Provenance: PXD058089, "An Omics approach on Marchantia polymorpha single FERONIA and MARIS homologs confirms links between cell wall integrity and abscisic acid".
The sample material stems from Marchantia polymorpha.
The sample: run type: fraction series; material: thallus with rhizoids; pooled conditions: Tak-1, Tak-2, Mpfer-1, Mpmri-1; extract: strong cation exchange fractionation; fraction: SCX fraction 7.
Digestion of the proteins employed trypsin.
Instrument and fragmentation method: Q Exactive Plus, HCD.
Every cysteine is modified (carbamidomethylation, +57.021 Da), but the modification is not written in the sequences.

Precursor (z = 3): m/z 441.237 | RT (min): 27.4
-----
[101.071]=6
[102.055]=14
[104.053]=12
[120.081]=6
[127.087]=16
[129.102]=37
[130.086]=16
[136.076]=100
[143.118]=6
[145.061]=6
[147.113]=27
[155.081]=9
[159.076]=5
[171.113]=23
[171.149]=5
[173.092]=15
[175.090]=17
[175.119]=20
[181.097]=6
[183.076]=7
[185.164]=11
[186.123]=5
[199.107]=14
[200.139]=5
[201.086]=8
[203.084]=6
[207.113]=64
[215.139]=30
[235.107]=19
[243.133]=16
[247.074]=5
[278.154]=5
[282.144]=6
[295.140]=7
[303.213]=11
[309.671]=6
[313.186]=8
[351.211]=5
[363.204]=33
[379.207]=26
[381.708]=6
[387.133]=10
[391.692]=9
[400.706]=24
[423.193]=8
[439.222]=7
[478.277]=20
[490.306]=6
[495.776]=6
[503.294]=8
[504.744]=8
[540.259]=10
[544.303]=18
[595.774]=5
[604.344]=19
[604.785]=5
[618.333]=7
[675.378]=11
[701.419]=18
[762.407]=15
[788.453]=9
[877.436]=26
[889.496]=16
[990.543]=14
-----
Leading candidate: YAPTTSPSKIEK, probability 99%
Modified residues: none
Intensity explained: 44%
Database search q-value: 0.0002
Precursor neutral mass: 1320.689 Da
Annotation:
-----
[101.071]=6 "unassigned"
[102.055]=14 "immonium E"
[104.053]=12 "unassigned"
[120.081]=6 "unassigned"
[127.087]=16 "unassigned"
[129.102]=37 "y1-H2O"
[130.086]=16 "y1-NH3"
[136.076]=100 "immonium Y"
[143.118]=6 "unassigned"
[145.061]=6 "unassigned"
[147.113]=27 "y1"
[155.081]=9 "unassigned"
[159.076]=5 "unassigned"
[171.113]=23 "unassigned"
[171.149]=5 "unassigned"
[173.092]=15 "unassigned"
[175.090]=17 "unassigned"
[175.119]=20 "unassigned"
[181.097]=6 "unassigned"
[183.076]=7 "unassigned"
[185.164]=11 "unassigned"
[186.123]=5 "unassigned"
[199.107]=14 "unassigned"
[200.139]=5 "unassigned"
[201.086]=8 "unassigned"
[203.084]=6 "unassigned"
[207.113]=64 "a2"
[215.139]=30 "unassigned"
[235.107]=19 "b2"
[243.133]=16 "unassigned"
[247.074]=5 "unassigned"
[278.154]=5 "unassigned"
[282.144]=6 "unassigned"
[295.140]=7 "unassigned"
[303.213]=11 "unassigned"
[309.671]=6 "unassigned"
[313.186]=8 "int PSK"
[351.211]=5 "y6(2+)"
[363.204]=33 "y10(3+)"
[379.207]=26 "unassigned"
[381.708]=6 "unassigned"
[387.133]=10 "unassigned"
[391.692]=9 "unassigned"
[400.706]=24 "unassigned"
[423.193]=8 "unassigned"
[439.222]=7 "unassigned"
[478.277]=20 "unassigned"
[490.306]=6 "unassigned"
[495.776]=6 "y9(2+)"
[503.294]=8 "unassigned"
[504.744]=8 "unassigned"
[540.259]=10 "unassigned"
[544.303]=18 "y10(2+)"
[595.774]=5 "unassigned"
[604.344]=19 "unassigned"
[604.785]=5 "unassigned"
[618.333]=7 "unassigned"
[675.378]=11 "unassigned"
[701.419]=18 "y6"
[762.407]=15 "unassigned"
[788.453]=9 "y7"
[877.436]=26 "unassigned"
[889.496]=16 "y8"
[990.543]=14 "y9"
-----